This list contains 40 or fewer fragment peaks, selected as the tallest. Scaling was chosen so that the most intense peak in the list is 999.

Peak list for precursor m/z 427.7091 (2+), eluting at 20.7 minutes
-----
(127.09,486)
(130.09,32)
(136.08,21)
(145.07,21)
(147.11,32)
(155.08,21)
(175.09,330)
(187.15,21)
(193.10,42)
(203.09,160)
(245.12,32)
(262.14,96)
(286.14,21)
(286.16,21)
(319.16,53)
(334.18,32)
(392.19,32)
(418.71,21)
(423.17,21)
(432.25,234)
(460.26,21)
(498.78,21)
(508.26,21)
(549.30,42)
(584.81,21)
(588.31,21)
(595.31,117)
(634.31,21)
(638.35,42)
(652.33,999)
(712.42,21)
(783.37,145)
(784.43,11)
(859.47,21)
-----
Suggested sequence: AMGYLGDK
Match probability: 0.99
Other possibilities: none
Modified residues: none
Monoisotopic mass: 853.4004 Da
Mass error: +3.8 ppm
Explained intensity: 71%
Bonds covered: 7 of 7
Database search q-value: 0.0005
Organism: Cicer arietinum
Measured neutral mass: 853.404 Da
Order not fixed by the main ion series: none
Assigned peaks: 136.08 is Imm-Y, 147.11 is y1, 175.09 is a2, 203.09 is b2, 245.12 is y2-NH3, 262.14 is y2, 319.16 is y3, 334.18 is int(GYL), 392.19 is y7^2, 423.17 is b4, 432.25 is y4, 595.31 is y5, 634.31 is y6-H2O, 652.33 is y6, 783.37 is y7

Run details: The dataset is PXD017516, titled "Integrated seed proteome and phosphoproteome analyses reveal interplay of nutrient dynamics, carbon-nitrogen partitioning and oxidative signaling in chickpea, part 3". The sample derives from Cicer arietinum. Sample conditions: material: seed; extract: TiO2 phosphopeptide enrichment. The digesting enzyme was trypsin. The instrument used was TripleTOF 6600.